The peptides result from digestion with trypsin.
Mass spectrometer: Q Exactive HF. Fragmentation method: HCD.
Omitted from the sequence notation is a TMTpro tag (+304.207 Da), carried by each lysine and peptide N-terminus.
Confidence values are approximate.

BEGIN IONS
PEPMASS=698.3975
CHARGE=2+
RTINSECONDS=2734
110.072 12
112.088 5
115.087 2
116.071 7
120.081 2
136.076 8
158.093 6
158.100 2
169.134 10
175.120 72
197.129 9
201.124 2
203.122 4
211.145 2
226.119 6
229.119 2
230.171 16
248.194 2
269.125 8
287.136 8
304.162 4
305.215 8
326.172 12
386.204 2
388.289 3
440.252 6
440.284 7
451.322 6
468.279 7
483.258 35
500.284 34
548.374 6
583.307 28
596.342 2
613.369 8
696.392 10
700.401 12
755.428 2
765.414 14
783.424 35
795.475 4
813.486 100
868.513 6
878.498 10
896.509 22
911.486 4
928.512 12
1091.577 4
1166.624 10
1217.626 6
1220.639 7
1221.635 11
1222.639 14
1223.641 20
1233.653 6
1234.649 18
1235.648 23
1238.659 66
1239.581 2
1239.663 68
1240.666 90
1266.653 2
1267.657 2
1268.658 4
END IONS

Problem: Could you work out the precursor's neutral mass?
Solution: 1394.780 Da = 2 × (m/z − 1.00728).

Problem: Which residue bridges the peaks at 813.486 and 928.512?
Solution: Measured gap 115.026 versus residue mass 115.027: a match to aspartate (D).

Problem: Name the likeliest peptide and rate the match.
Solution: YDLSLPVER - firm

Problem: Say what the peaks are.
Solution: 813.486 = y7+, 175.120 = y1+, 783.424 = b4+, 483.258 = y4-NH3+, 500.284 = y4+, 583.307 = b2+, 896.509 = b5+, 765.414 = b4-H2O+, 928.512 = y8+, 700.401 = y6+, 326.172 = int PVE, 878.498 = b5-H2O+, 169.134 = int PV-CO, 696.392 = b3+, 197.129 = int PV, 305.215 = intact tag, 136.076 = imm. Y, 613.369 = y5+, 287.136 = y2-NH3+, 440.284 = a1+, 468.279 = b1+, 158.093 = y1-NH3+, 868.513 = a5+, 112.088 = imm. R-NH3, 795.475 = y7-H2O+, 304.162 = y2+, 911.486 = y8-NH3+, 201.124 = int LS, 211.145 = int LP, 596.342 = y5-NH3+, 755.428 = a4+, 229.119 = int DL, 386.204 = y3-NH3+

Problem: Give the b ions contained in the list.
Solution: b1, b2, b3, b4 and b5.

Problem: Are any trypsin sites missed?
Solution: None.